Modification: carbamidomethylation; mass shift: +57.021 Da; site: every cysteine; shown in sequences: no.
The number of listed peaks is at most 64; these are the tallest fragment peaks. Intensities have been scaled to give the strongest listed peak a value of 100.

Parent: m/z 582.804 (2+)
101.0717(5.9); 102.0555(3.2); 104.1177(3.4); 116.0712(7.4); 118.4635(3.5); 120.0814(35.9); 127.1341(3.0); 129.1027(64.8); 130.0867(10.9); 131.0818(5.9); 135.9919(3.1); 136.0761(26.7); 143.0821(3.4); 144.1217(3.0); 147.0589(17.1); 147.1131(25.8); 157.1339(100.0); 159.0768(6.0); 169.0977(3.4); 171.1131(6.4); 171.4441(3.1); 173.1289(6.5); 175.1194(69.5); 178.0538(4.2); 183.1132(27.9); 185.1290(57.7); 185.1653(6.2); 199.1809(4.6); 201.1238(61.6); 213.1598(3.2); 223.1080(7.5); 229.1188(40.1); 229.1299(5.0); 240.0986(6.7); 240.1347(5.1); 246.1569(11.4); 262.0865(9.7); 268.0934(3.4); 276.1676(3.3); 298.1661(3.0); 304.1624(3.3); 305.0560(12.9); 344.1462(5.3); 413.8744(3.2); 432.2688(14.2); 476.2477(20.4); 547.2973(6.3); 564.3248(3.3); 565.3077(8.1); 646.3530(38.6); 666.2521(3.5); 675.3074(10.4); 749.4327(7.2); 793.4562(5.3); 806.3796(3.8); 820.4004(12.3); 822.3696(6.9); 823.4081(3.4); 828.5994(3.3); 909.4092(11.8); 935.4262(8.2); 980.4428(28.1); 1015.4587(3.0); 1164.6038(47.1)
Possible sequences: {"EVLFEDRTR": "98%"}
Calculated mass: 1163.5935 Da
Intensity explained: 30%
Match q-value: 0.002
Protein: Lysine-specific demethylase 9 (Rsbn1, Q80T69)
Position in protein: 572-580
Annotation:
- y(1), 175.1194
- y(2), 276.1676
- y(3), 432.2688
- y(4), 547.2973
- y(6), 823.4081
- b(2), 229.1188
- y(6)-17, 806.3796
- a(1), 102.0555
- a(2), 201.1238
- precursor, 1164.6038
- immonium F, 120.0814

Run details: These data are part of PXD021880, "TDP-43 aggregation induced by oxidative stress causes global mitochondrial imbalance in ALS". The sample was sourced from Mus musculus. Digestion was done with trypsin. Recorded on Q Exactive HF. The peak lists were processed by MaxQuant, which moves fragments of known charge to their 1+ m/z.